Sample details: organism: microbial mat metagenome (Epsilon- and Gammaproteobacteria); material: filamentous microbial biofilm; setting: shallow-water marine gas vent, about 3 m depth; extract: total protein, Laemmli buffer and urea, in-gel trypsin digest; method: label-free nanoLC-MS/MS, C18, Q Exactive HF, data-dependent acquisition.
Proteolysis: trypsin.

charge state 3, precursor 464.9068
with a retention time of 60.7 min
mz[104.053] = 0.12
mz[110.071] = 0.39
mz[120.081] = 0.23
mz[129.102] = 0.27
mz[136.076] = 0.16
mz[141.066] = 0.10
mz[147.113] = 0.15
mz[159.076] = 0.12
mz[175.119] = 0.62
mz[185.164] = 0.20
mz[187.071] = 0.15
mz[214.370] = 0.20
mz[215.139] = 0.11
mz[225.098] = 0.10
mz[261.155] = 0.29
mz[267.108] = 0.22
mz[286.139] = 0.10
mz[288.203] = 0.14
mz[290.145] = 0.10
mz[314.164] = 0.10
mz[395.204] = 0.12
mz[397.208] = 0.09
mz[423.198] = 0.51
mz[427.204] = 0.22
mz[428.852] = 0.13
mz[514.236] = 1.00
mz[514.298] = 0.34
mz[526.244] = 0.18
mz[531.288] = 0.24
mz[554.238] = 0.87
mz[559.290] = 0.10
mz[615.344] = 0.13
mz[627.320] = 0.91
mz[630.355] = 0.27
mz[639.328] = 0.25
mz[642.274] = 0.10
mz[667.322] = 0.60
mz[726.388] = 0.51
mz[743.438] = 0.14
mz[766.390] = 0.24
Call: HEGVMIVISHDR (confidence 0.99)
Chemical formula: C59H97N19O18S | Error: +0.4 ppm | Share of listed intensity explained: 69% | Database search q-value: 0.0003 | Order not fixed by the main ion series: H1-E2, G3-V4
Peak labels:
- immonium M, 104.053
- immonium H, 110.071
- int EG-CO, 159.076
- y1, 175.119
- int EG, 187.071
- int SH, 225.098
- b2, 267.108
- int EGV, 286.139
- y2, 290.145
- y5++, 314.164
- a4, 395.204
- b4, 423.198
- y3, 427.204
- y4, 514.236
- a5, 526.244
- b5, 554.238
- y5, 627.320
- a6, 639.328
- b6, 667.322
- y6, 726.388
- b7, 766.390